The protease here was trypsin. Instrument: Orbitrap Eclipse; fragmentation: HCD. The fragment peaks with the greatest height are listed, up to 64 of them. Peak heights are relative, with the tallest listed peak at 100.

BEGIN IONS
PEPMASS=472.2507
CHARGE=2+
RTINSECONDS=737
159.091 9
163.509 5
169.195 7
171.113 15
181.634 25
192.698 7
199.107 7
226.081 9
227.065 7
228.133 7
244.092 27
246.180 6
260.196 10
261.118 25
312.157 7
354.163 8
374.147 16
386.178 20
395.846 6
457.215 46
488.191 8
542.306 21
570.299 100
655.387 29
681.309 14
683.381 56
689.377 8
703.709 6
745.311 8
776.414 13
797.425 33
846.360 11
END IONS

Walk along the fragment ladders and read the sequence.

The neutral mass is 942.487 Da for the 2+ precursor at m/z 472.2507.

From the N-terminus, the b series, with one proton (1.007) as its origin:
b 386.178: +385.171 = a stretch that the mass alone does not identify
b 457.215: +71.037 = A
b 570.299: +113.084 = L/I
b 683.381: +113.082 = L/I
b 797.425: +114.044 = N
Last b ion to whole peptide (MH+, less water): 128.06 = Q

What the steps support is <385.171>ALLNQ; they leave the rest open. Each L may be isoleucine.

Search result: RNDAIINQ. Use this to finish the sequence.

- RND: calculated 385.171, observed 385.171
The peptide's calculated mass is 942.488 Da.

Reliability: 99%
Labelled peaks:
228.133	internal IN
244.092	y2-NH3
261.118	y2
386.178	b3
457.215	b4
542.306	a5
570.299	b5
655.387	a6
683.381	b6
797.425	b7